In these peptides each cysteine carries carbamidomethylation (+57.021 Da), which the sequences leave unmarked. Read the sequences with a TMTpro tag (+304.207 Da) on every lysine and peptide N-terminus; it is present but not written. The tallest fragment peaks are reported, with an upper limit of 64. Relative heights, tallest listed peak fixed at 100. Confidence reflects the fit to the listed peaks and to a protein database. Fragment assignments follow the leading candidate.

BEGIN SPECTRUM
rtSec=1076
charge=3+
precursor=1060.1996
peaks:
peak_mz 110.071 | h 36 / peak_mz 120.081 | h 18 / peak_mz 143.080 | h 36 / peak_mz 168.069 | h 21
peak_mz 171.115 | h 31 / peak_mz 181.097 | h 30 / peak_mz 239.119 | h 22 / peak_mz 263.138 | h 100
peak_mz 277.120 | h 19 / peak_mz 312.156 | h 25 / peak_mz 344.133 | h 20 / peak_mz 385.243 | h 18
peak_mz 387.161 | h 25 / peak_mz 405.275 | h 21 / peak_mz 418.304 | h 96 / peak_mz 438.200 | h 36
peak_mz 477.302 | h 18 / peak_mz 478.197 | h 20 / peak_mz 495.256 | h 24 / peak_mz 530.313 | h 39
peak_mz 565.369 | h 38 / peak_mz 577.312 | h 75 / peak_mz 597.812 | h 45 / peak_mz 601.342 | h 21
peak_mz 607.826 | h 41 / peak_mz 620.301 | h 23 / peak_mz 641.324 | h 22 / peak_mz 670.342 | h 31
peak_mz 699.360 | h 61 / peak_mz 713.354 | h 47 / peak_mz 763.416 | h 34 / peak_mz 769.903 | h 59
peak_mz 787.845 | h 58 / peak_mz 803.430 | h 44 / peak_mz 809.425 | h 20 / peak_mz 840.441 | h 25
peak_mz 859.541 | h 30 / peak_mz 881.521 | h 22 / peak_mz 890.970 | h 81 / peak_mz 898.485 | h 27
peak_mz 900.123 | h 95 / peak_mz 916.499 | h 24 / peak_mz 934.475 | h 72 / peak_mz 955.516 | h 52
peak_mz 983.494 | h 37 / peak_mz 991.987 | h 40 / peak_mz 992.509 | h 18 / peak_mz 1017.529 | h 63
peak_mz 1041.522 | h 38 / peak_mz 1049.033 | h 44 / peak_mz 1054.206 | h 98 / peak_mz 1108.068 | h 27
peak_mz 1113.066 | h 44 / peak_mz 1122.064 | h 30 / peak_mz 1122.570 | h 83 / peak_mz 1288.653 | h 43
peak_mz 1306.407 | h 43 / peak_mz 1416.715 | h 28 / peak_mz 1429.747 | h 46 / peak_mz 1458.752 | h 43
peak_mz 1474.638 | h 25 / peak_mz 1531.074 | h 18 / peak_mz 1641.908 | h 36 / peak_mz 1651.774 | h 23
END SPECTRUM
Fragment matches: 263.138 -> y2+, 418.304 -> b1+, 565.369 -> b2+, 955.516 -> b5+, 1288.653 -> b8+, 713.354 -> b9++, 769.903 -> b10++, 890.970 -> b12++, 934.475 -> b13++, 991.987 -> b14++, 1122.064 -> b16++, 1458.752 -> b23++, 983.494 -> b14-NH3++, 1113.066 -> b16-H2O++, 1054.206 -> prec-H2O+++, 110.071 -> imm H, 120.081 -> imm F
Rank 1: LFDQFFGEHLLESDLFPTSTSLSPF
Est. probability: 0.90
Modifications: only the fixed ones
Chemical formula: C144[13C]7H217N29[15N]2O44
Monoisotopic mass: 3177.5871 Da
Intensity explained: 37%
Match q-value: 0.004
Observed mass: 3177.577 Da
Specificity: one end was not made by the enzyme
Residues the ladder does not order: D3-F5, F6-E8, L11-E12, L15-F16, P17-S23, P24-F25

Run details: Source organism: Homo sapiens. Peptides were produced with trypsin as the protease. Run on Orbitrap Astral, fragmented with HCD.